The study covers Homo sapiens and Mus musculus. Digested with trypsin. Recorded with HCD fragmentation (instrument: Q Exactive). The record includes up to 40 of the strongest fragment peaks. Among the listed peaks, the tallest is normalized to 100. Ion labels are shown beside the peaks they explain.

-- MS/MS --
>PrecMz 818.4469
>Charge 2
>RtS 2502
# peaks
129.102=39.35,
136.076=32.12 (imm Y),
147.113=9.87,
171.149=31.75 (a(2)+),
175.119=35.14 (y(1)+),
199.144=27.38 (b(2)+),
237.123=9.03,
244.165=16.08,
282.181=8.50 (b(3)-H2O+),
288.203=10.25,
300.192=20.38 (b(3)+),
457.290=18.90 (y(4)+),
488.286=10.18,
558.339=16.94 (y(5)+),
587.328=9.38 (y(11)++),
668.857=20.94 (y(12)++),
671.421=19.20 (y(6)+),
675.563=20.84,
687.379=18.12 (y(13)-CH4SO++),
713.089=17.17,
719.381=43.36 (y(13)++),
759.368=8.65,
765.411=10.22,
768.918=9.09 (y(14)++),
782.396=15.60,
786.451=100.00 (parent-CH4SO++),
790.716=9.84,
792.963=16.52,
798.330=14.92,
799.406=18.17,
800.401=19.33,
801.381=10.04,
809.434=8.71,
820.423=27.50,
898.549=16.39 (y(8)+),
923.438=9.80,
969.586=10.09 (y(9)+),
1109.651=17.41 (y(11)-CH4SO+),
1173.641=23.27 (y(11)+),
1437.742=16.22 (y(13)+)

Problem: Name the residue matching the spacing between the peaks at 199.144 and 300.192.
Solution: The gap comes to 101.048. The residue that fits is threonine (T), residue mass 101.048.

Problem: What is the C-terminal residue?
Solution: Arginine [R].

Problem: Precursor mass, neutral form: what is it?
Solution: That works out to 1634.879 Da: (m/z − 1.00728) × 2.

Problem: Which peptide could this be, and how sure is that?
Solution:
1) VVTYGM[Oxidation]ANLLTGPKR (confidence 99%)

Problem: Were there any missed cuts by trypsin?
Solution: The peptide has 1, after K14.

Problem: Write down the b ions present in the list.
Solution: b2 and b3.

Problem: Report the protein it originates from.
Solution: Synaptic vesicle membrane protein VAT-1 homolog (VAT1, Q99536, Homo sapiens), residues 282 to 296 (other genes whose proteins hold it: 1).

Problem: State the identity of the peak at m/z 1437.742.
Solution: m/z 1437.742 is assigned as y(13)+, that is, the last 13 residues (TYGMANLLTGPKR), charge 1+.